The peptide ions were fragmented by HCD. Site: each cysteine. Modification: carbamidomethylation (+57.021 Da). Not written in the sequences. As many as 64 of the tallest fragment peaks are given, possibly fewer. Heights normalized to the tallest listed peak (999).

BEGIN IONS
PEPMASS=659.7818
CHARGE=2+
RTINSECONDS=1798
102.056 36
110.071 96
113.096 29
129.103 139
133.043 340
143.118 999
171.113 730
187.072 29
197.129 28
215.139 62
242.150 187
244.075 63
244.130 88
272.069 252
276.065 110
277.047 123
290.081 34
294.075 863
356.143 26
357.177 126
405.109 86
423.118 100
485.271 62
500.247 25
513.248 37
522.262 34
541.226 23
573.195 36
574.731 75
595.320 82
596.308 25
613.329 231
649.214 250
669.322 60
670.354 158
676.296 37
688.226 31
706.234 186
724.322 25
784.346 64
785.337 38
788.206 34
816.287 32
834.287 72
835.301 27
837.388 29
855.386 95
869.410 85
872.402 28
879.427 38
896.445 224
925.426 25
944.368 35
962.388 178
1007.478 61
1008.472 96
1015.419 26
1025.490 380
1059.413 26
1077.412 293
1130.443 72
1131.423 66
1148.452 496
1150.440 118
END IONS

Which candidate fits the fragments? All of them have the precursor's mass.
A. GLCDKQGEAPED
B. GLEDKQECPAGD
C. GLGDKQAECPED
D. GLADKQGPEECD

Answer: D

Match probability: 99%
Peak assignments: E immonium = 102.056, C(cam) immonium = 133.043, a2 = 143.118, b2 = 171.113, int(AD) = 187.072, b3 = 242.150, int(DK) = 244.130, int(EC-H2O) = 272.069, y2-H2O = 276.065, int(EC) = 290.081, y2 = 294.075, int(PEE) = 356.143, b4 = 357.177, y3-H2O = 405.109, y3 = 423.118, b5 = 485.271, b10 2+ = 513.248, y10 2+ = 574.731, b6-H2O = 595.320, b6-NH3 = 596.308, b6 = 613.329, y5 = 649.214, b7 = 670.354, y6-H2O = 688.226, y6 = 706.234, y7-H2O = 816.287, y7 = 834.287, b9-NH3 = 879.427, b9 = 896.445, y8-H2O = 944.368, y8 = 962.388, b10-H2O = 1007.478, b10-NH3 = 1008.472, b10 = 1025.490, y9-H2O = 1059.413, y9 = 1077.412, y10-H2O = 1130.443, y10-NH3 = 1131.423, y10 = 1148.452